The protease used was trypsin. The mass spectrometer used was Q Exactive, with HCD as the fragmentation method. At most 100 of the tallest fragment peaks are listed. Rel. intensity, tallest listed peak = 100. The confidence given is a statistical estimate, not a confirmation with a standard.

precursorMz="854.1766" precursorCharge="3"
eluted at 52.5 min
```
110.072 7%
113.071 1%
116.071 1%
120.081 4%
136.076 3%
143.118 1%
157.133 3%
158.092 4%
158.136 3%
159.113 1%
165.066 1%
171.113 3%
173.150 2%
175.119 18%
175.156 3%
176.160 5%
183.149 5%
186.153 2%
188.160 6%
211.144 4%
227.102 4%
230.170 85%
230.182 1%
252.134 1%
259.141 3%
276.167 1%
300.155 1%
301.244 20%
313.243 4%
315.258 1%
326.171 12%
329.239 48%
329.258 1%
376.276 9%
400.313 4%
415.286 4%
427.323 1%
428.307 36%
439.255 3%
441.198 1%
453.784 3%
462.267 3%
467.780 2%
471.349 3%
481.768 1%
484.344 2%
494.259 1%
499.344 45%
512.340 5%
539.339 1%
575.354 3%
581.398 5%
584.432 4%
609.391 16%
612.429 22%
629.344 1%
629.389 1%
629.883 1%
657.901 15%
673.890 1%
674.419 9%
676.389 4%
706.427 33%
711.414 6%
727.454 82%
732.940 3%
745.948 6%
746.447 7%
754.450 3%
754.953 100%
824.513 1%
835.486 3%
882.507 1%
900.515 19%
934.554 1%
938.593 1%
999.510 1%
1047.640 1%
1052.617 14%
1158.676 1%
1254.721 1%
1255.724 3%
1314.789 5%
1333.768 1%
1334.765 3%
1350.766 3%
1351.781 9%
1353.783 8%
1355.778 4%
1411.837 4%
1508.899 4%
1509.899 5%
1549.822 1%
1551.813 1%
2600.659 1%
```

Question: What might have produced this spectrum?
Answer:
#1 (tmt)-VVALDPIDPPGK(tmt)PEVISVTR (0.99)

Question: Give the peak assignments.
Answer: 143.118 [internal-VA-CO], 158.092 [y1-NH3], 171.113 [internal-VA], 175.119 [y1], 183.149 [internal-PI-CO], 211.144 [internal-PI], 227.102 [internal-PE], 230.170 [intact tag], 252.134 [internal-PPG], 259.141 [y2-NH3], 276.167 [y2], 300.155 [internal-ALD], 301.244 [a1], 326.171 [internal-LDP], 329.239 [b1], 400.313 [a2], 415.286 [internal-GK(tmt)], 428.307 [b2], 439.255 [internal-LDPI], 441.198 [internal-DPID], 462.267 [y4], 471.349 [a3], 499.344 [b3], 512.340 [internal-PGK(tmt)], 575.354 [y5], 584.432 [a4], 609.391 [internal-PPGK(tmt)], 612.429 [b4], 629.389 [y9++], 657.901 [y10++], 674.419 [y6], 706.427 [y11++], 727.454 [b5], 745.948 [y12-H2O++], 746.447 [y12-NH3++], 754.953 [y12++], 824.513 [b6], 835.486 [internal-PPGK(tmt)PE], 882.507 [y8-H2O], 900.515 [y8], 1052.617 [b8], 1314.789 [y10], 1411.837 [y11], 1508.899 [y12], 1509.899 [y12 isotope]

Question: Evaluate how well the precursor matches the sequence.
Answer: Computed m/z 854.1753, giving +1.5 ppm error.

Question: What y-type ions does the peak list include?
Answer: y1, y2, y4, y5, y6, y8, y9, y10, y11 and y12.

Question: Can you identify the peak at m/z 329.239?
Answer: m/z 329.239 represents b1, namely the first residue (V), charge 1+.

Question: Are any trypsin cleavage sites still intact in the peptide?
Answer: Zero missed sites.